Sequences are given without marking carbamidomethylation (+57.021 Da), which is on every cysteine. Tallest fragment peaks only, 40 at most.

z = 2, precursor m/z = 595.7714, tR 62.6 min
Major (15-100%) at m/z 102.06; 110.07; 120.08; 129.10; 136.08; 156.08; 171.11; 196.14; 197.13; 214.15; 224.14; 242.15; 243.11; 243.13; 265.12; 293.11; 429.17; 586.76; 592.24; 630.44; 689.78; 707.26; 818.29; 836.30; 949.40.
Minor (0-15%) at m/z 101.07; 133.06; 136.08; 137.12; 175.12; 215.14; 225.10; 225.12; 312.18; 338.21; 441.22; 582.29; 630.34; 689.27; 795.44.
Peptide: QLLEDYGESH (firm)
Formula: C51H75N13O20; Precursor error: +2.6 ppm; Cleavages seen: 7 of 9; Protein: Nuclear pore complex protein Nup93 (NUP93, Q8N1F7); Protein positions: 443-452; Observed mass: 1189.528 Da
Matched peaks:
136.08  Imm-Y
214.15  a2+
243.11  y2+
156.08  y1+
949.40  y8+
586.76  p-H2O++
592.24  y5+
429.17  y4+
836.30  y7+
707.26  y6+
110.07  Imm-H
224.14  b2-H2O+
818.29  y7-H2O+
242.15  b2+
243.13  internal-LE
102.06  Imm-E
101.07  a1+
225.10  y2-H2O+
215.14  internal-LE-CO
338.21  b3-NH3+
225.12  b2-NH3+

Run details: The sample under study is from Homo sapiens. Recorded for this sample: material: formalin-fixed paraffin-embedded tumor tissue; clinical group: diffuse large B-cell lymphoma; mixed: patient tumor and super-SILAC cell line standard; extract: tryptic peptides, strong anion exchange fractionation. These are HCD spectra.